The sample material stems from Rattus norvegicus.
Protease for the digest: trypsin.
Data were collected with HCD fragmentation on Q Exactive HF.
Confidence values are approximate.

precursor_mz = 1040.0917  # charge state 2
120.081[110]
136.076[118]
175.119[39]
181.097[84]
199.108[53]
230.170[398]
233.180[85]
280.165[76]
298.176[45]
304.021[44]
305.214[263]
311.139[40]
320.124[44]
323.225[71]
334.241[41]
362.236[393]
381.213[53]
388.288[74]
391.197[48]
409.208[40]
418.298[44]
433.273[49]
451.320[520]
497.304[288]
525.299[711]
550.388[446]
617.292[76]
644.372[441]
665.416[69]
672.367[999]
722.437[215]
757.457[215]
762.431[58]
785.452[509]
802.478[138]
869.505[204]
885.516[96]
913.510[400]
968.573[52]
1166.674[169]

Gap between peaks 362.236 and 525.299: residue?
The spacing of 163.063 matches tyrosine (Y), whose residue mass is 163.063.

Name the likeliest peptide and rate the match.
(tmtpro)-GYFIQPTVFGDVK(tmtpro)
Confidence: secure

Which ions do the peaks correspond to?
120.081 → F immonium
136.076 → Y immonium
181.097 → internal-PT-H2O
199.108 → internal-PT
280.165 → internal-PTV-H2O
298.176 → internal-PTV
305.214 → cleaved tag
311.139 → internal-YF
320.124 → internal-FGD
334.241 → a1
362.236 → b1
451.320 → y1
497.304 → a2
525.299 → b2
550.388 → y2
617.292 → internal-PTVFGD
644.372 → a3
665.416 → y3
672.367 → b3
722.437 → y4
757.457 → a4
785.452 → b4
869.505 → y5
885.516 → a5
913.510 → b5
968.573 → y6
1166.674 → y8

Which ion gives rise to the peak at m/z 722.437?
The ion observed at m/z 722.437 is y4. It represents the last 4 residues (GDVK), charge 1+.

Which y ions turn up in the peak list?
y1, y2, y3, y4, y5, y6 and y8.